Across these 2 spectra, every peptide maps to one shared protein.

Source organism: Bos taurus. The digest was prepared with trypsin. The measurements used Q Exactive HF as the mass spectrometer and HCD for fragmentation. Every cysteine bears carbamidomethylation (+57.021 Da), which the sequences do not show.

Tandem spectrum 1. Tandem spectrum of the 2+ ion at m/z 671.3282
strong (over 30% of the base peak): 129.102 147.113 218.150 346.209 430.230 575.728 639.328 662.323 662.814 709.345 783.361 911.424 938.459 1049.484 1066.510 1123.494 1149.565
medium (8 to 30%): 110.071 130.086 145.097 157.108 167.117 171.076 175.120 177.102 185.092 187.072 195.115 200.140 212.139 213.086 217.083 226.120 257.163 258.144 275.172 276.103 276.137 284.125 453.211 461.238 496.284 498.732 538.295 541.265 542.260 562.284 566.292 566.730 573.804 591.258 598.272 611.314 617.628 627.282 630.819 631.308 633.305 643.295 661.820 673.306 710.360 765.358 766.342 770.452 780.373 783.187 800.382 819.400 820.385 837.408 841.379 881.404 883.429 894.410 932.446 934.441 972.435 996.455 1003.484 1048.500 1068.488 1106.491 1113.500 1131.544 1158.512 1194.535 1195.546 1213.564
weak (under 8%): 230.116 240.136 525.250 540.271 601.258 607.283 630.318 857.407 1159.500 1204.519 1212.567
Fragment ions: y1-H2O at 129.102 | y1-NH3 at 130.086 | y1 at 147.113 | b2-CH4SO at 212.139 | y2-H2O at 257.163 | y2-NH3 at 258.144 | y2 at 275.172 | b2 at 276.137 | y3 at 346.209 | y4 at 461.238 | b8 2+ at 498.732 | b9-H2O 2+ at 525.250 | y5 at 562.284 | b10 2+ at 598.272 | y10 2+ at 607.283 | b5 at 633.305 | p-CH4SO 2+ at 639.328 | p-H2O 2+ at 662.323 | p-NH3 2+ at 662.814 | y6 at 709.345 | b6 at 780.373 | y7-H2O at 819.400 | y7-NH3 at 820.385 | y7 at 837.408 | b7 at 881.404 | b8-CH4SO at 932.446 | y8 at 938.459 | b8 at 996.455 | b9-CH4SO at 1003.484 | y9-H2O at 1048.500 | b9-H2O at 1049.484 | y9 at 1066.510 | b10-CH4SO at 1131.544 | b10 at 1195.546 | y10 at 1213.564
Suggested sequence: KM[Oxidation]QTQFTDAQK 99%

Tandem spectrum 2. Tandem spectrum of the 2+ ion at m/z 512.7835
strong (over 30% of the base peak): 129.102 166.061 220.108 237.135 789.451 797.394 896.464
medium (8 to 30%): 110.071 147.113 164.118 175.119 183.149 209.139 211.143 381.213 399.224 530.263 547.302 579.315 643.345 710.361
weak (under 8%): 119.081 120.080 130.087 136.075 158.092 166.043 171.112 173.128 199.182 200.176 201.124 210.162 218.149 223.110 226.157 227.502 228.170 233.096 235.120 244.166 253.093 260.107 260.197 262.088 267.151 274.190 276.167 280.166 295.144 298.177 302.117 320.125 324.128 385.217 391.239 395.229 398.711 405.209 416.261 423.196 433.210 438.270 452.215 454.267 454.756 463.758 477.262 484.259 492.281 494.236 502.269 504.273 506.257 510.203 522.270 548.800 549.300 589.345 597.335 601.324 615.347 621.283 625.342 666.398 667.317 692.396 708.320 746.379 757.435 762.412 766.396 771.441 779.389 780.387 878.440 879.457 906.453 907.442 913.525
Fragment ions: immonium Y at 136.075 | y1-NH3 at 158.092 | y1 at 175.119 | a2 at 200.176 | b2-H2O at 210.162 | b2-NH3 at 211.143 | b2 at 228.170 | b3-NH3 at 298.177 | y3 at 416.261 | p-NH3 2+ at 504.273 | int(SYMQ) at 510.203 | y4 at 547.302 | y5 at 710.361 | y6-H2O at 779.389 | y6 at 797.394 | y7 at 896.464
Suggested sequence: KVSYMQLR 99%
Probable second peptide in the scan: VHPISTMIK/2 at m/z 513.29, with y1 at 147.113 | b2 at 237.135 | y2 at 260.197 | y3 at 391.239 | y4 at 492.281 | y5 at 579.315 | y6 at 692.396 | y7 at 789.451

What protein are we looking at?
Desmoplakin (DSP, E1BKT9).